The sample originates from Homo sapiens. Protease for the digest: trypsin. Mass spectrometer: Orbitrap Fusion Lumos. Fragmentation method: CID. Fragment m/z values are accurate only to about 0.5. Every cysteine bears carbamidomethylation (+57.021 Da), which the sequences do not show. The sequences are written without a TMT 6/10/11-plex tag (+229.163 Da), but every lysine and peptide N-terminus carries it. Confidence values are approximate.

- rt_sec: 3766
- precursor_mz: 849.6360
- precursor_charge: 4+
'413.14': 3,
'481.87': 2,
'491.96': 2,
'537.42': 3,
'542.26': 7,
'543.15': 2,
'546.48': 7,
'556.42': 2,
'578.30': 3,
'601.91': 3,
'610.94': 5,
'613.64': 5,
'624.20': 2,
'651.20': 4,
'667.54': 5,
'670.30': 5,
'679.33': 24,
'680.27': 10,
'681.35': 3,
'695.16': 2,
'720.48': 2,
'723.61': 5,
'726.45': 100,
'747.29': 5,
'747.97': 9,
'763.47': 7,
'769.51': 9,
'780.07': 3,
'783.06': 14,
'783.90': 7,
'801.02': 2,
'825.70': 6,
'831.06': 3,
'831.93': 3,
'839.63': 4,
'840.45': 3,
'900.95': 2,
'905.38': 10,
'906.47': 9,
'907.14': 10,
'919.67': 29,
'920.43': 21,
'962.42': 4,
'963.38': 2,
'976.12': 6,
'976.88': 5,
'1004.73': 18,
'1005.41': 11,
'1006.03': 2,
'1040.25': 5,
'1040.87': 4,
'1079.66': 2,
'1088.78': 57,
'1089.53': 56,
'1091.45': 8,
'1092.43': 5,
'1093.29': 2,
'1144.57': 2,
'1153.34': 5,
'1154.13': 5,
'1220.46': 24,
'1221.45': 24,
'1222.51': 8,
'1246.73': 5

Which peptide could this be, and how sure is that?
STCTPEGEEPAGICLACSYECHGSHK
Assignment confidence: firm, 99%

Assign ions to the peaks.
- b3, 578.30
- b4, 679.33
- b4+i, 680.27
- y17(3+), 726.45
- y11(2+), 783.06
- b6, 905.38
- y13(2+), 919.67
- b7, 962.42
- b7+i, 963.38
- y14(2+), 976.12
- y15(2+), 1004.73
- y17(2+), 1088.78
- b8, 1091.45
- b8+i, 1092.43
- b9, 1220.46

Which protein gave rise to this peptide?
Putative E3 ubiquitin-protein ligase UBR7 (UBR7, Q8N806), residues 62 to 87.

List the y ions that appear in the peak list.
y11, y13, y14, y15 and y17.

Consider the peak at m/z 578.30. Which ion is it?
m/z 578.30 is labelled b3, which refers to the first 3 residues (STC), charge 1+.

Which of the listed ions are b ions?
b3, b4, b6, b7, b8 and b9.